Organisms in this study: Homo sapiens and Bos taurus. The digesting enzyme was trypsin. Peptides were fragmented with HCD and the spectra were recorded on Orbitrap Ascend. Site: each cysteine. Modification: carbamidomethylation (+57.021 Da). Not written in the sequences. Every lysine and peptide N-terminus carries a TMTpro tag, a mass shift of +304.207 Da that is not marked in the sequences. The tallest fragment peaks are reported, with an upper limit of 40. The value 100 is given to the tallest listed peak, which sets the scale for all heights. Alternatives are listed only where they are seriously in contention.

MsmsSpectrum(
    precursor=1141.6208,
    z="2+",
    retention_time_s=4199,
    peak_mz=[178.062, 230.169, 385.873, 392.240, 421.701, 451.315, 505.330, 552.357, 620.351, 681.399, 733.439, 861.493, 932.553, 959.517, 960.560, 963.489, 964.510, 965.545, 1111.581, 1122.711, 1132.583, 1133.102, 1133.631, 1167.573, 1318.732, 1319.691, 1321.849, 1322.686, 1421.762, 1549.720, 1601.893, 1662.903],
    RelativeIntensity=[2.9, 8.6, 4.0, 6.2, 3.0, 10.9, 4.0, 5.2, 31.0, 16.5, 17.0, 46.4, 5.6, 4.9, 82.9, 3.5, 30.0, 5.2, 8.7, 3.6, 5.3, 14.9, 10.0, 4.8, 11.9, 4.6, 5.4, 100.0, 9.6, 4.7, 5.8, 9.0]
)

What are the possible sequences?
SLDIQVPNFPADETK (prob. 99%)

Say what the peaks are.
392.24 -> b(1)+, 451.32 -> y(1)+, 505.33 -> b(2)+, 552.36 -> y(2)+, 620.35 -> b(3)+, 681.40 -> y(3)+, 733.44 -> b(4)+, 861.49 -> b(5)+, 960.56 -> b(6)+, 964.51 -> y(6)+, 1111.58 -> y(7)+, 1133.10 -> p-NH3++, 1318.73 -> b(9)+, 1322.69 -> y(9)+, 1421.76 -> y(10)+, 1662.90 -> y(12)+

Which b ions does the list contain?
b1, b2, b3, b4, b5, b6 and b9.